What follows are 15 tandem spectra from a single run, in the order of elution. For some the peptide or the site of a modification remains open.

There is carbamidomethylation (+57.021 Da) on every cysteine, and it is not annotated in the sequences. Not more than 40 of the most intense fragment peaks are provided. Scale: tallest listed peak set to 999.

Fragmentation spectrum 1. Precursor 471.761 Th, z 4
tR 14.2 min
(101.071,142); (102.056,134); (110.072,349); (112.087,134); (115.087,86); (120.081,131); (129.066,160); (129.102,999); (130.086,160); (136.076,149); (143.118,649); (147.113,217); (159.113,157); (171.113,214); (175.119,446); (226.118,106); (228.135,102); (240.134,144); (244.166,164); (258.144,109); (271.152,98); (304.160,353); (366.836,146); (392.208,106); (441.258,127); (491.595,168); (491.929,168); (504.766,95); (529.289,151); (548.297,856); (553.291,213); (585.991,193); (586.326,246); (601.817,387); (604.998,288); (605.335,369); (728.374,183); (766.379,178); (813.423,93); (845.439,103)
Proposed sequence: AGLGLGGRPPPQPPREER
Confidence in the match: very high
Not ruled out: none
Protein: Uncharacterized protein C1orf122 (C1orf122, Q6ZSJ8)
Position in protein: 22-39
Assigned peaks:
(101.071,142) a2; (102.056,134) imm E; (110.072,349) ?; (112.087,134) imm R-NH3; (115.087,86) ?; (120.081,131) ?; (129.066,160) b2; (129.102,999) ?; (130.086,160) ?; (136.076,149) ?; (143.118,649) int GL-CO; (147.113,217) ?; (159.113,157) ?; (171.113,214) int GL; (175.119,446) y1; (226.118,106) int PQ; (228.135,102) int GLG; (240.134,144) ?; (244.166,164) ?; (258.144,109) ?; (271.152,98) int GGR; (304.160,353) y2; (366.836,146) ?; (392.208,106) y6²⁺; (441.258,127) ?; (491.595,168) y13³⁺; (491.929,168) y13³⁺ isotope; (504.766,95) y8²⁺; (529.289,151) y14³⁺; (548.297,856) y15³⁺; (553.291,213) y9²⁺; (585.991,193) y16³⁺; (586.326,246) y16³⁺ isotope; (601.817,387) y10²⁺; (604.998,288) y17³⁺; (605.335,369) y17³⁺ isotope; (728.374,183) y13-NH3²⁺; (766.379,178) y6-NH3; (813.423,93) y15-NH3²⁺; (845.439,103) ?

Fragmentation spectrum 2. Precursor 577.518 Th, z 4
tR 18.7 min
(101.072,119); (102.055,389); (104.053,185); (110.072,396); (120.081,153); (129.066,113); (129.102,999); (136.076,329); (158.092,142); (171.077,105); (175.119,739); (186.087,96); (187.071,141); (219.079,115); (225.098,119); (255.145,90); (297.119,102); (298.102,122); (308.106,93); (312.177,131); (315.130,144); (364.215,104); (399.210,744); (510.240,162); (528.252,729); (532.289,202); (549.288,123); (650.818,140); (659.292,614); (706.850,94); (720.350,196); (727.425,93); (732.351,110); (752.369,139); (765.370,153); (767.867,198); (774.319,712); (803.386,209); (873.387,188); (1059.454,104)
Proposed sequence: KLCFKENAEQGEVDMESHR
Confidence in the match: very high
Not ruled out: none
Protein: CD99 antigen (CD99, P14209)
Position in protein: 152-170
Assigned peaks:
(101.072,119) imm Q; (102.055,389) imm E; (104.053,185) imm M; (110.072,396) imm H; (120.081,153) imm F; (129.066,113) ?; (129.102,999) ?; (136.076,329) ?; (158.092,142) y1-NH3; (171.077,105) ?; (175.119,739) y1; (186.087,96) int NA; (187.071,141) int GE; (219.079,115) ?; (225.098,119) int SH; (255.145,90) ?; (297.119,102) int ENA-H2O; (298.102,122) ?; (308.106,93) int CF; (312.177,131) y2; (315.130,144) int ENA; (364.215,104) ?; (399.210,744) y3; (510.240,162) y4-H2O; (528.252,729) y4; (532.289,202) ?; (549.288,123) b4; (650.818,140) ?; (659.292,614) y5; (706.850,94) ?; (720.350,196) ?; (727.425,93) ?; (732.351,110) ?; (752.369,139) ?; (765.370,153) ?; (767.867,198) ?; (774.319,712) y6; (803.386,209) ?; (873.387,188) y7; (1059.454,104) y9

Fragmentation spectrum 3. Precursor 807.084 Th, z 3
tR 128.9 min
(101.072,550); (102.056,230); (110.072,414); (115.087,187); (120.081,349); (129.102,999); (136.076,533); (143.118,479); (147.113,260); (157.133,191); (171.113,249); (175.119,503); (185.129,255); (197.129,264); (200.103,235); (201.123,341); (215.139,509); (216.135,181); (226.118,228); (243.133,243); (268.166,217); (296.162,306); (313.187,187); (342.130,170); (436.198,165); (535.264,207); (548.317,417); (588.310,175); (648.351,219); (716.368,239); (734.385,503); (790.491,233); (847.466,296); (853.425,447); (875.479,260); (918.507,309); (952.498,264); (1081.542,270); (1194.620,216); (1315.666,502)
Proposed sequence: ELAAQ[Deamidated]LALSQAQLEVHQGEVQR
Confidence in the match: very low
Not ruled out: ELAAQLALSQ[Deamidated]AQLEVHQGEVQR (very low); ELAAQLALSQAQ[Deamidated]LEVHQGEVQR (very low); ELAAQLALSQAQLEVHQGEVQR isolated at M+1 (very low)
Protein: FYVE and coiled-coil domain-containing protein 1 (FYCO1, Q9BQS8)
Position in protein: 766-787
Assigned peaks (first sequence):
(101.072,550) imm Q; (102.056,230) a1; (110.072,414) imm H; (115.087,187) ?; (120.081,349) ?; (129.102,999) ?; (136.076,533) ?; (143.118,479) ?; (147.113,260) ?; (157.133,191) ?; (171.113,249) ?; (175.119,503) y1; (185.129,255) ?; (197.129,264) ?; (200.103,235) ?; (201.123,341) ?; (215.139,509) a2; (216.135,181) ?; (226.118,228) ?; (243.133,243) b2; (268.166,217) ?; (296.162,306) b3-H2O; (313.187,187) int AQL; (342.130,170) ?; (436.198,165) ?; (535.264,207) ?; (548.317,417) ?; (588.310,175) y5; (648.351,219) ?; (716.368,239) y6; (734.385,503) ?; (790.491,233) ?; (847.466,296) ?; (853.425,447) y7; (875.479,260) ?; (918.507,309) ?; (952.498,264) y8; (1081.542,270) y9; (1194.620,216) y10; (1315.666,502) ?

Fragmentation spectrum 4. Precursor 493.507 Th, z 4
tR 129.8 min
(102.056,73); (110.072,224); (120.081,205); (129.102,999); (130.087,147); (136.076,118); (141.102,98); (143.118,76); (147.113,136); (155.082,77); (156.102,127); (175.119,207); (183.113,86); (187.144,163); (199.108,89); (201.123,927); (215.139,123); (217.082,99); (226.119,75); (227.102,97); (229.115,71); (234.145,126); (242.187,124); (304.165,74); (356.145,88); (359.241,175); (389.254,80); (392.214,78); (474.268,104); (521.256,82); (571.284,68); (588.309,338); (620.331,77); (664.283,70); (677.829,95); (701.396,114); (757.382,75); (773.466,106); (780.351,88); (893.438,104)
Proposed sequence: DILKFPEELEHVESASK
Confidence in the match: very high
Not ruled out: none
Protein: Protein diaphanous homolog 2 (DIAPH2, O60879)
Position in protein: 890-906
Assigned peaks:
(102.056,73) imm E; (110.072,224) imm H; (120.081,205) imm F; (129.102,999) y1-H2O; (130.087,147) y1-NH3; (136.076,118) ?; (141.102,98) ?; (143.118,76) ?; (147.113,136) y1; (155.082,77) ?; (156.102,127) ?; (175.119,207) ?; (183.113,86) ?; (187.144,163) ?; (199.108,89) ?; (201.123,927) a2; (215.139,123) ?; (217.082,99) ?; (226.119,75) ?; (227.102,97) ?; (229.115,71) b2; (234.145,126) y2; (242.187,124) ?; (304.165,74) ?; (356.145,88) int PEE; (359.241,175) ?; (389.254,80) int LKF; (392.214,78) y4; (474.268,104) ?; (521.256,82) y5; (571.284,68) ?; (588.309,338) ?; (620.331,77) y6; (664.283,70) ?; (677.829,95) y12²⁺; (701.396,114) ?; (757.382,75) y7; (773.466,106) ?; (780.351,88) ?; (893.438,104) ?

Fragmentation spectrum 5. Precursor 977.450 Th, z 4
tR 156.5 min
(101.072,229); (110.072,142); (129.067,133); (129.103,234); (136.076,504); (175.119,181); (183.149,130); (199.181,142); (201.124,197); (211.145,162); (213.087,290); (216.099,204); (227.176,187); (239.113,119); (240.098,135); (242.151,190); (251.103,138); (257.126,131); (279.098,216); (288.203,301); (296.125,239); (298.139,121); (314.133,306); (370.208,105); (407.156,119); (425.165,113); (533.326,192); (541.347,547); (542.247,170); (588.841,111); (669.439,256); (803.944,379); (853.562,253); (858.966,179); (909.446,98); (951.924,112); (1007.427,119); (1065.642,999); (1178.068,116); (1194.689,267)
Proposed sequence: YDEEGGGEEDQDYDLSQLQQPDTVEPDAIKPVGIR isolated at M+1
Confidence in the match: low
Not ruled out: YDEEGGGEEDQDYDLSQLQ[Deamidated]QPDTVEPDAIKPVGIR (very low); YDEEGGGEEDQDYDLSQLQQ[Deamidated]PDTVEPDAIKPVGIR (very low); YDEEGGGEEDQ[Deamidated]DYDLSQLQQPDTVEPDAIKPVGIR (very low)
Assigned peaks (first sequence):
(101.072,229) imm Q; (110.072,142) ?; (129.067,133) ?; (129.103,234) ?; (136.076,504) imm Y; (175.119,181) y1; (183.149,130) ?; (199.181,142) ?; (201.124,197) int LS; (211.145,162) ?; (213.087,290) int PD; (216.099,204) int SQ; (227.176,187) ?; (239.113,119) ?; (240.098,135) ?; (242.151,190) int QL; (251.103,138) a2; (257.126,131) int QQ; (279.098,216) b2; (288.203,301) y2; (296.125,239) int PDT-H2O; (298.139,121) ?; (314.133,306) int PDT; (370.208,105) int QLQ; (407.156,119) int QDY; (425.165,113) ?; (533.326,192) y10²⁺; (541.347,547) y5; (542.247,170) int PDTVE; (588.841,111) y11-H2O²⁺; (669.439,256) y6; (803.944,379) y15²⁺; (853.562,253) y8; (858.966,179) y16-H2O²⁺; (909.446,98) ?; (951.924,112) ?; (1007.427,119) ?; (1065.642,999) y10; (1178.068,116) ?; (1194.689,267) y11

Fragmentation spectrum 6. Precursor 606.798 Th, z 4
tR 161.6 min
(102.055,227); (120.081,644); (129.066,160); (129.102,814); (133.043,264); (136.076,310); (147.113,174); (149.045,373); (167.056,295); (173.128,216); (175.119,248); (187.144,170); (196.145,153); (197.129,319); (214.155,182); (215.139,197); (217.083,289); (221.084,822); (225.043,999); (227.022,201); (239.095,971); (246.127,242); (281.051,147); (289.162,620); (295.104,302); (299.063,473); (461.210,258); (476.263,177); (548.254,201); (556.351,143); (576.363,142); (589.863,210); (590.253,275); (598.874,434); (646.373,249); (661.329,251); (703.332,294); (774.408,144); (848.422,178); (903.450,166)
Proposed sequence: QLTDCISEFLKEEKLEGDNR
Confidence in the match: high
Not ruled out: none
Protein: Ubiquitin carboxyl-terminal hydrolase 48 (USP48, Q86UV5)
Position in protein: 248-267
Assigned peaks:
(102.055,227) imm E; (120.081,644) imm F; (129.066,160) ?; (129.102,814) ?; (133.043,264) imm C(cam); (136.076,310) ?; (147.113,174) ?; (149.045,373) ?; (167.056,295) ?; (173.128,216) ?; (175.119,248) y1; (187.144,170) ?; (196.145,153) ?; (197.129,319) ?; (214.155,182) a2; (215.139,197) ?; (217.083,289) ?; (221.084,822) ?; (225.043,999) ?; (227.022,201) ?; (239.095,971) ?; (246.127,242) ?; (281.051,147) ?; (289.162,620) y2; (295.104,302) ?; (299.063,473) ?; (461.210,258) y4; (476.263,177) ?; (548.254,201) ?; (556.351,143) ?; (576.363,142) ?; (589.863,210) ?; (590.253,275) y5; (598.874,434) ?; (646.373,249) ?; (661.329,251) ?; (703.332,294) y6; (774.408,144) ?; (848.422,178) ?; (903.450,166) ?

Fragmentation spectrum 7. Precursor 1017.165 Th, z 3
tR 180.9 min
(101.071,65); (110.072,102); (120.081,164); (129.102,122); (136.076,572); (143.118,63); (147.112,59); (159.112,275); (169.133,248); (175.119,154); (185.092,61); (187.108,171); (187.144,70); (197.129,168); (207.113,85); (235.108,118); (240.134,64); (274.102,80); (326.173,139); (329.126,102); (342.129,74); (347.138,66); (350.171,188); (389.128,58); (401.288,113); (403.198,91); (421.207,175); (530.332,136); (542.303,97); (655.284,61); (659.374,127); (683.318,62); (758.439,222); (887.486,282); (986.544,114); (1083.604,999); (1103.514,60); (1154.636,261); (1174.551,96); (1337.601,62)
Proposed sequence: SVYAVSSNHSAAYN[Deamidated]GTDGLAPVEVEELLR
Confidence in the match: high
Not ruled out: none
Protein: Palmdelphin (PALMD, Q9NP74)
Position in protein: 216-244
Assigned peaks:
(101.071,65) ?; (110.072,102) imm H; (120.081,164) ?; (129.102,122) ?; (136.076,572) imm Y; (143.118,63) ?; (147.112,59) ?; (159.112,275) a2; (169.133,248) int PV-CO; (175.119,154) y1; (185.092,61) ?; (187.108,171) b2; (187.144,70) ?; (197.129,168) int PV; (207.113,85) int YA-CO; (235.108,118) int YA; (240.134,64) ?; (274.102,80) int N[Deamidated]GT; (326.173,139) int PVE; (329.126,102) ?; (342.129,74) ?; (347.138,66) ?; (350.171,188) b3; (389.128,58) int N[Deamidated]GTD; (401.288,113) y3; (403.198,91) b4-H2O; (421.207,175) b4; (530.332,136) y4; (542.303,97) y9²⁺; (655.284,61) ?; (659.374,127) y5; (683.318,62) ?; (758.439,222) y6; (887.486,282) y7; (986.544,114) y8; (1083.604,999) y9; (1103.514,60) b11; (1154.636,261) y10; (1174.551,96) b12; (1337.601,62) b13

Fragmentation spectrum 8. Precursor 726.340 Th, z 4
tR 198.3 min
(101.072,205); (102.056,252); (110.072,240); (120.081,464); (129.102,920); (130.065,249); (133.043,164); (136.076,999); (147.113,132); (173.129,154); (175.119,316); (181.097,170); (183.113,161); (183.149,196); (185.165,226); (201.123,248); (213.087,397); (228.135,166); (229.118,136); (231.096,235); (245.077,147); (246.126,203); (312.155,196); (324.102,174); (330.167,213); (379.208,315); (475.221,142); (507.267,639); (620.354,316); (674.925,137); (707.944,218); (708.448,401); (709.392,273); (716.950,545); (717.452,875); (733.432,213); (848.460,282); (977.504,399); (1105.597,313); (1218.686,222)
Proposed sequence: ETVYCLN[Deamidated]DDDETEVLKEDIIQGFR
Confidence in the match: low
Not ruled out: ETVYCLNDDDETEVLKEDIIQGFR isolated at M+1 (very low)
Protein: X-ray repair cross-complementing protein 5 (XRCC5, P13010)
Position in protein: 292-315
Assigned peaks (first sequence):
(101.072,205) imm Q; (102.056,252) a1; (110.072,240) ?; (120.081,464) imm F; (129.102,920) ?; (130.065,249) ?; (133.043,164) imm C(cam); (136.076,999) imm Y; (147.113,132) ?; (173.129,154) int TV-CO; (175.119,316) y1; (181.097,170) ?; (183.113,161) int TV-H2O; (183.149,196) ?; (185.165,226) ?; (201.123,248) int TV; (213.087,397) b2-H2O; (228.135,166) ?; (229.118,136) int LN[Deamidated]; (231.096,235) b2; (245.077,147) int DE; (246.126,203) ?; (312.155,196) b3-H2O; (324.102,174) int YC; (330.167,213) b3; (379.208,315) y3; (475.221,142) b4-H2O; (507.267,639) y4; (620.354,316) y5; (674.925,137) ?; (707.944,218) ?; (708.448,401) ?; (709.392,273) ?; (716.950,545) ?; (717.452,875) ?; (733.432,213) y6; (848.460,282) y7; (977.504,399) y8; (1105.597,313) y9; (1218.686,222) y10

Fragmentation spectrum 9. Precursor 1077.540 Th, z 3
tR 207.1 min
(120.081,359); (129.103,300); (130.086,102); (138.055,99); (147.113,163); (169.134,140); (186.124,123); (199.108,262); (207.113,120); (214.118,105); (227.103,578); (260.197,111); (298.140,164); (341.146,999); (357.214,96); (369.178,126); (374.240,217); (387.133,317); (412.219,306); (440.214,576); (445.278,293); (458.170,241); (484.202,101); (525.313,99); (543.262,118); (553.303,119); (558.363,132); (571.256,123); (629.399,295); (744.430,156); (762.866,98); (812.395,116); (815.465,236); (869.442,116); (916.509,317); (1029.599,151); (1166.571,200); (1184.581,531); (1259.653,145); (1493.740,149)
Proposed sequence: KKEPVGDDESVPENVLSFDDLTADALANLK isolated at M+1
Confidence in the match: high
Not ruled out: none
Protein: Serine--tRNA ligase, cytoplasmic (SARS1, P49591)
Position in protein: 70-99
Assigned peaks:
(120.081,359) imm F; (129.103,300) b2²⁺; (130.086,102) y1-NH3; (138.055,99) ?; (147.113,163) y1; (169.134,140) ?; (186.124,123) int NV-CO; (199.108,262) int EP-CO; (207.113,120) ?; (214.118,105) int NV; (227.103,578) int EP; (260.197,111) y2; (298.140,164) ?; (341.146,999) int PEN; (357.214,96) y3-NH3; (369.178,126) int PVGD; (374.240,217) y3; (387.133,317) ?; (412.219,306) ?; (440.214,576) int VPEN; (445.278,293) y4; (458.170,241) ?; (484.202,101) int PVGDD; (525.313,99) ?; (543.262,118) b10²⁺; (553.303,119) int PENVL; (558.363,132) y5; (571.256,123) ?; (629.399,295) y6; (744.430,156) y7; (762.866,98) b14²⁺; (812.395,116) b15²⁺; (815.465,236) y8; (869.442,116) b8; (916.509,317) y9; (1029.599,151) y10; (1166.571,200) b11-H2O; (1184.581,531) b11; (1259.653,145) y12; (1493.740,149) y14

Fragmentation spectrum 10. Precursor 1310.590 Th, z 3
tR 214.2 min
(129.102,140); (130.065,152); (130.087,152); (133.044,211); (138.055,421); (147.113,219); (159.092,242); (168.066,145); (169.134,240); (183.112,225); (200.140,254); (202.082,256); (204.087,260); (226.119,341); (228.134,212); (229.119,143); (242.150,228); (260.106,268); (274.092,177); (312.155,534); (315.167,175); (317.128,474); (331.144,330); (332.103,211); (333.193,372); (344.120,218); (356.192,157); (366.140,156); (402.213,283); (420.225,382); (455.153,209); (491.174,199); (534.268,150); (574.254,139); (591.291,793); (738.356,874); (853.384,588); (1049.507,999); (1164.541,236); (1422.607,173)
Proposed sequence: VCGLCGNFDGIQNNDLTSSNLQVEEDPVDFGNSWK isolated at M+1
Confidence in the match: moderate
Not ruled out: none
Assigned peaks:
(129.102,140) y1-H2O; (130.065,152) ?; (130.087,152) y1-NH3; (133.044,211) imm C(cam); (138.055,421) ?; (147.113,219) y1; (159.092,242) imm W; (168.066,145) ?; (169.134,240) ?; (183.112,225) ?; (200.140,254) int NL-CO; (202.082,256) int SN; (204.087,260) ?; (226.119,341) ?; (228.134,212) int NL; (229.119,143) int DL; (242.150,228) int IQ; (260.106,268) b2; (274.092,177) ?; (312.155,534) int DPV; (315.167,175) int SNL; (317.128,474) b3; (331.144,330) int CGL; (332.103,211) int CGN; (333.193,372) y2; (344.120,218) int NND; (356.192,157) int IQN; (366.140,156) ?; (402.213,283) y3-H2O; (420.225,382) y3; (455.153,209) ?; (491.174,199) int CGLC; (534.268,150) y4; (574.254,139) ?; (591.291,793) y5; (738.356,874) y6; (853.384,588) y7; (1049.507,999) y9; (1164.541,236) y10; (1422.607,173) y12

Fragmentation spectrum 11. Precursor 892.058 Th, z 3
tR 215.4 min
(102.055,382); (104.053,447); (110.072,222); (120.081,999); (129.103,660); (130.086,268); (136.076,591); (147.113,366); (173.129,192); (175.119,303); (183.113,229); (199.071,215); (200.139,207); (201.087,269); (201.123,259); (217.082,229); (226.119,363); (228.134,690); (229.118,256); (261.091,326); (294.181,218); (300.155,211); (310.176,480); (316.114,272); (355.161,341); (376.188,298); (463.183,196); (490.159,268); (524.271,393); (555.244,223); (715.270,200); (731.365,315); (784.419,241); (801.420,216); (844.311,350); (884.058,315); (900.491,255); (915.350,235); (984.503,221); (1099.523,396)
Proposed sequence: MENDPQEAESEMALDAEFLDVYK
Confidence in the match: very high
Not ruled out: none
Protein: Rab-like protein 6 (RABL6, Q3YEC7)
Position in protein: 116-138
Assigned peaks:
(102.055,382) imm E; (104.053,447) imm M; (110.072,222) ?; (120.081,999) imm F; (129.103,660) y1-H2O; (130.086,268) y1-NH3; (136.076,591) imm Y; (147.113,366) y1; (173.129,192) ?; (175.119,303) ?; (183.113,229) ?; (199.071,215) int ES-H2O; (200.139,207) ?; (201.087,269) int EA; (201.123,259) int LD-CO; (217.082,229) int ES; (226.119,363) int PQ; (228.134,690) ?; (229.118,256) int LD; (261.091,326) b2; (294.181,218) ?; (300.155,211) int ALD; (310.176,480) y2; (316.114,272) int DAE; (355.161,341) int PQE; (376.188,298) int FLD; (463.183,196) int DAEF; (490.159,268) b4; (524.271,393) y4; (555.244,223) int PQEAE; (715.270,200) b6; (731.365,315) ?; (784.419,241) y6; (801.420,216) ?; (844.311,350) b7; (884.058,315) ?; (900.491,255) ?; (915.350,235) b8; (984.503,221) y8; (1099.523,396) y9

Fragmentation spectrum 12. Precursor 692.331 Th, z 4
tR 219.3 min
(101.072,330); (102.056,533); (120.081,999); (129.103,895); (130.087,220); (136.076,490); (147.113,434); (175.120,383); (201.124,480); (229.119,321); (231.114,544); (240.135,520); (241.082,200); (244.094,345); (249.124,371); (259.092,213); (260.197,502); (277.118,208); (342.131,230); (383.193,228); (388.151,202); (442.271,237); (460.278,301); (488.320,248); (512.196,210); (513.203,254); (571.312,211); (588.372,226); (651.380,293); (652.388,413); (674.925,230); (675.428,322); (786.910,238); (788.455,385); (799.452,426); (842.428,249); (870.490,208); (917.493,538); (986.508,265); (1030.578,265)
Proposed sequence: EFEETMDALQADIDQLEAEKAELK
Confidence in the match: high
Not ruled out: none
Protein: Dynactin subunit 1 (DCTN1, Q14203)
Position in protein: 1011-1034
Assigned peaks:
(101.072,330) imm Q; (102.056,533) a1; (120.081,999) imm F; (129.103,895) y1-H2O; (130.087,220) y1-NH3; (136.076,490) ?; (147.113,434) y1; (175.120,383) ?; (201.124,480) int DI-CO; (229.119,321) int DI; (231.114,544) ?; (240.135,520) ?; (241.082,200) int EE-H2O; (244.094,345) int DQ; (249.124,371) a2; (259.092,213) int EE; (260.197,502) y2; (277.118,208) b2; (342.131,230) ?; (383.193,228) ?; (388.151,202) b3-H2O; (442.271,237) y4-H2O; (460.278,301) y4; (488.320,248) ?; (512.196,210) ?; (513.203,254) ?; (571.312,211) y10-NH3²⁺; (588.372,226) y5; (651.380,293) ?; (652.388,413) ?; (674.925,230) ?; (675.428,322) ?; (786.910,238) y14²⁺; (788.455,385) y7; (799.452,426) ?; (842.428,249) y15-NH3²⁺; (870.490,208) ?; (917.493,538) y8; (986.508,265) ?; (1030.578,265) y9

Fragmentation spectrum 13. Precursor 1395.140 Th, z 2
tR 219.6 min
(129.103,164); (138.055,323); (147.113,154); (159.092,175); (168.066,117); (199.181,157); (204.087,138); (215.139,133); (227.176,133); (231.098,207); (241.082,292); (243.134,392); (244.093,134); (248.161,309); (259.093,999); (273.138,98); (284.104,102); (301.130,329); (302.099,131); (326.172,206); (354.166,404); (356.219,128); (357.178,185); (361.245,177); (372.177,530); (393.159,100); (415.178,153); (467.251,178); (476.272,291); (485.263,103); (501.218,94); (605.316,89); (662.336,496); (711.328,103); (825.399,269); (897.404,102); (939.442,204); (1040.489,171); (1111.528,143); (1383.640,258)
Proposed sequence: EEILEN[Deamidated]WNMFVGSQATNYGEDLTK
Confidence in the match: low
Not ruled out: EEILENWNMFVGSQATNYGEDLTK isolated at M+1 (very low); EEILENWN[Deamidated]MFVGSQATNYGEDLTK (very low)
Protein: Reticulocalbin-1 (RCN1, Q15293)
Position in protein: 303-326
Assigned peaks (first sequence):
(129.103,164) y1-H2O; (138.055,323) ?; (147.113,154) y1; (159.092,175) imm W; (168.066,117) ?; (199.181,157) int IL-CO; (204.087,138) ?; (215.139,133) int LT; (227.176,133) int IL; (231.098,207) a2; (241.082,292) b2-H2O; (243.134,392) int EI; (244.093,134) ?; (248.161,309) y2; (259.093,999) b2; (273.138,98) ?; (284.104,102) ?; (301.130,329) int WN; (302.099,131) int GED; (326.172,206) ?; (354.166,404) b3-H2O; (356.219,128) int EIL; (357.178,185) ?; (361.245,177) y3; (372.177,530) b3; (393.159,100) int NMF; (415.178,153) ?; (467.251,178) b4-H2O; (476.272,291) y4; (485.263,103) b4; (501.218,94) ?; (605.316,89) y5; (662.336,496) y6; (711.328,103) ?; (825.399,269) y7; (897.404,102) b7-H2O; (939.442,204) y8; (1040.489,171) y9; (1111.528,143) y10; (1383.640,258) y13

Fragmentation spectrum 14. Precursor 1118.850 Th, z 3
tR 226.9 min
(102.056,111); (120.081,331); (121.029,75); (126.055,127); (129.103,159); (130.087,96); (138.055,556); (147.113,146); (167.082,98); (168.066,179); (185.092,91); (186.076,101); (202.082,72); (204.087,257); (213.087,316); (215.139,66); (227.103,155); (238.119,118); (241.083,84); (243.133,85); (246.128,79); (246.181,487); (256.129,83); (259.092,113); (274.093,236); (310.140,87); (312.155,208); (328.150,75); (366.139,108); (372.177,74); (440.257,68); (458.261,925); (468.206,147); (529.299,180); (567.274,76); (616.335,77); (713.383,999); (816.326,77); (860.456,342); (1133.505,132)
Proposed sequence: IGFPETTEEELEEIASENSDCIFPSAPDVK isolated at M+1
Confidence in the match: high
Not ruled out: none
Protein: Serine-threonine kinase receptor-associated protein (STRAP, Q9Y3F4)
Position in protein: 320-349
Assigned peaks:
(102.056,111) imm E; (120.081,331) imm F; (121.029,75) ?; (126.055,127) ?; (129.103,159) y1-H2O; (130.087,96) y1-NH3; (138.055,556) ?; (147.113,146) y1; (167.082,98) int PS-H2O; (168.066,179) ?; (185.092,91) int PS; (186.076,101) ?; (202.082,72) int NS; (204.087,257) ?; (213.087,316) int PD; (215.139,66) int EL-CO; (227.103,155) int PE; (238.119,118) int PSA-H2O; (241.083,84) int EE-H2O; (243.133,85) int EL; (246.128,79) ?; (246.181,487) y2; (256.129,83) int PSA; (259.092,113) int EE; (274.093,236) ?; (310.140,87) int PET-H2O; (312.155,208) int PDV; (328.150,75) int PET; (366.139,108) ?; (372.177,74) int EEL; (440.257,68) ?; (458.261,925) y4; (468.206,147) ?; (529.299,180) y5; (567.274,76) int PSAPDV; (616.335,77) y6; (713.383,999) y7; (816.326,77) ?; (860.456,342) y8; (1133.505,132) b10

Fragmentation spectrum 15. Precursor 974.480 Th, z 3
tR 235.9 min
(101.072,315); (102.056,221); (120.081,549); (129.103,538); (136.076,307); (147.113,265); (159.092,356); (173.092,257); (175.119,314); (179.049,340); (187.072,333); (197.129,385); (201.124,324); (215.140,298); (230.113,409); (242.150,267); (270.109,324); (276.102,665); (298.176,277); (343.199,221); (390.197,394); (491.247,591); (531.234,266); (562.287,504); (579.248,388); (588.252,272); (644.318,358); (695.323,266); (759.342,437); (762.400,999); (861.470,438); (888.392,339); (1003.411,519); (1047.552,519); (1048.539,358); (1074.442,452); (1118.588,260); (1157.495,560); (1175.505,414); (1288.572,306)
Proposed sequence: RMQDLDEDATLTQ[Deamidated]LATAWVSLATGGEK
Confidence in the match: moderate
Not ruled out: RMQDLDEDATLTQLATAWVSLATGGEK isolated at M+1 (very low)
Protein: Coatomer subunit epsilon (COPE, O14579)
Position in protein: 171-197
Assigned peaks (first sequence):
(101.072,315) imm Q; (102.056,221) imm E; (120.081,549) ?; (129.103,538) y1-H2O; (136.076,307) ?; (147.113,265) y1; (159.092,356) imm W; (173.092,257) int AT; (175.119,314) ?; (179.049,340) ?; (187.072,333) int DA; (197.129,385) int TL-H2O; (201.124,324) int SL; (215.140,298) int TL; (230.113,409) int ATG; (242.150,267) ?; (270.109,324) ?; (276.102,665) ?; (298.176,277) ?; (343.199,221) int LATG; (390.197,394) y4; (491.247,591) y5; (531.234,266) b4; (562.287,504) y6; (579.248,388) b10-H2O²⁺; (588.252,272) b10²⁺; (644.318,358) b5; (695.323,266) b12²⁺; (759.342,437) b6; (762.400,999) y8; (861.470,438) y9; (888.392,339) b7; (1003.411,519) b8; (1047.552,519) y10; (1048.539,358) ?; (1074.442,452) b9; (1118.588,260) y11; (1157.495,560) b10-H2O; (1175.505,414) b10; (1288.572,306) b11

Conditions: Sample from Homo sapiens. Sample conditions: strain: HUVEC (primary human umbilical vein endothelial cells); material: endothelial cells; treatment: interleukin 1-beta; extract: cytoplasmic fraction; method: Q Exactive, data-dependent acquisition, label-free. Proteolytic enzyme: trypsin. Method used for fragmentation: HCD.